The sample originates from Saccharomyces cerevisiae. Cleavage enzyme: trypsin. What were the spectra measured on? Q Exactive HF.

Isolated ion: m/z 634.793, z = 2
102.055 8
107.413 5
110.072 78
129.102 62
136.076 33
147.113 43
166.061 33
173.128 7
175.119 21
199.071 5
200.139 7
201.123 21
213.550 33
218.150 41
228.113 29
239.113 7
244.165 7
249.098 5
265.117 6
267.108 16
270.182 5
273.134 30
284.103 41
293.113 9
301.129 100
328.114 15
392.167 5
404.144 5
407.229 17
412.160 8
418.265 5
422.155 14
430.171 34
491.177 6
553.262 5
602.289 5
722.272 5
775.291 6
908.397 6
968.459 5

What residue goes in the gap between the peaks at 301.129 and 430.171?
The gap amounts to 129.042; the matching residue is glutamate (E) at residue mass 129.043.

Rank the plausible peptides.
YHEYEESIAK
Est. probability: 0.99

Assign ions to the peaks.
y1: 147.11
y2: 218.15
y4: 418.27
y8: 968.46
y9++: 553.26
b2: 301.13
b3: 430.17
b5: 722.27
y1-H2O: 129.10
y2-H2O: 200.14
y2-NH3: 201.12
b3-H2O: 412.16
a2: 273.13
internal-HE-CO: 239.11
internal-HE-H2O: 249.10
internal-EY-CO: 265.12
internal-HE: 267.11
internal-EY: 293.11
internal-EYE-H2O: 404.14
internal-EYE: 422.16
E immonium: 102.06
H immonium: 110.07
Y immonium: 136.08

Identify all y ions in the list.
y1, y2, y4, y8 and y9.

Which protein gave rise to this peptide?
Farnesyl pyrophosphate synthase (ERG20, P08524), residues 311 to 320.

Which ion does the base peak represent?
The annotation at m/z 301.129 is b2, which stands for the first 2 residues (YH), charge 1+.

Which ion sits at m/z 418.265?
mz=418.265; ion=y4; description=the last 4 residues (SIAK), charge 1+